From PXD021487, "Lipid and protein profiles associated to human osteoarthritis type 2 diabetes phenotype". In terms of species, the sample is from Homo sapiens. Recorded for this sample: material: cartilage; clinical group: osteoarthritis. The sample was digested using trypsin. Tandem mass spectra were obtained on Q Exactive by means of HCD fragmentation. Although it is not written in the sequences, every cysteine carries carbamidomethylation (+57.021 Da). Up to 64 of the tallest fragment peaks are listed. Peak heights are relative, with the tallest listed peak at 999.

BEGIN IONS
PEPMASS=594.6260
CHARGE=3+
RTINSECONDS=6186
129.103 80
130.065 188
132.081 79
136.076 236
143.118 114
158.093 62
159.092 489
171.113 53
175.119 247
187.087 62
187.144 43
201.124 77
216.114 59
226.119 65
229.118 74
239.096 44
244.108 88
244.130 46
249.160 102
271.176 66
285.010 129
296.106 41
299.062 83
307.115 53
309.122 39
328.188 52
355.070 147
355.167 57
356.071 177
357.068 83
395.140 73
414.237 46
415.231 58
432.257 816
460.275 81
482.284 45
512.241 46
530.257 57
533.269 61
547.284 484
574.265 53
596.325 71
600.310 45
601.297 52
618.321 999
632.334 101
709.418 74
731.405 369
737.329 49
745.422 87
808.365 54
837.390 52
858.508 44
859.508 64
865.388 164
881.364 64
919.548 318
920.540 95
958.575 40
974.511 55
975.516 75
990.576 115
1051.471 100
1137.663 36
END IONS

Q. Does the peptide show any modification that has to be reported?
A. No, none to report.

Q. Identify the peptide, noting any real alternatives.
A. GLDKCYAGWLADGSLR (firm, 99%)

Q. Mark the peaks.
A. 618.321: y6 | 432.257: y4 | 159.092: imm. W | 547.284: y5 | 731.405: y7 | 175.119: y1 | 136.076: imm. Y | 865.388: b8 | 143.118: a2 | 1051.471: b9 | 244.108: internal GW | 201.124: internal SL | 229.118: internal LD | 395.140: internal CYA | 271.176: y2-NH3 | 158.093: y1-NH3 | 216.114: internal GW-CO | 415.231: y4-NH3 | 530.257: y5-NH3 | 974.511: y9 | 808.365: b7 | 171.113: b2 | 574.265: b5 | 837.390: a8 | 601.297: y6-NH3 | 737.329: b6 | 244.130: internal DK | 414.237: b4 | 600.310: y6-H2O

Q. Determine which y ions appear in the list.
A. y1, y4, y5, y6, y7 and y9.

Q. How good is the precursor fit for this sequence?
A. Referenced to the computed m/z of 594.6262, the error is -0.3 ppm.

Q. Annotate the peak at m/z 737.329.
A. m/z 737.329 represents b6, namely the first 6 residues (GLDKCY), charge 1+.

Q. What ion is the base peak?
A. What appears at m/z 618.321 is y6, namely the last 6 residues (ADGSLR), charge 1+.